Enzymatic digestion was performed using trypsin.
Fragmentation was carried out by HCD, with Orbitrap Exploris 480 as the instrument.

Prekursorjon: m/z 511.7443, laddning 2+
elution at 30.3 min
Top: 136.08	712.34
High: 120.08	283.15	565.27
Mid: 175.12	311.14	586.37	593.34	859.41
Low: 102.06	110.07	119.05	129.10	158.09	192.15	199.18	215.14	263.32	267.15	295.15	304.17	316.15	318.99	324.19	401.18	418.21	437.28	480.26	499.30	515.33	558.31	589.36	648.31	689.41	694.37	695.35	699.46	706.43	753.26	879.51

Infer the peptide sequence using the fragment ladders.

For the precursor at m/z 511.7443 in charge state 2+, the neutral mass is 1021.474 Da.

y ladder, read from the C-terminal end, beginning with water plus a proton (19.018):
y1 175.12: +156.10 = R
y3 418.21: +243.09 = tentatively D + Q, or E + N, or G + W, order unknown
y4 565.27: +147.06 = F
y5 712.34: +147.07 = F
y6 859.41: +147.07 = F
The whole peptide (MH+) lies 163.07 above the last y ion, matching Y

From these steps alone: YFFF<243.09>R.

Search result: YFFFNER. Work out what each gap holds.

The gap of 243.09 is NE, calculated 243.086.
Total: 1021.466 Da calculated, 1021.474 Da from the precursor.

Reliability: almost certain, 99%
Assignments: 102.06 [immonium E], 120.08 [immonium F], 136.08 [immonium Y], 158.09 [y1-NH3], 175.12 [y1], 267.15 [FF-CO internal], 283.15 [a2], 295.15 [FF internal], 311.14 [b2], 401.18 [y3-NH3], 418.21 [y3], 565.27 [y4], 712.34 [y5], 859.41 [y6]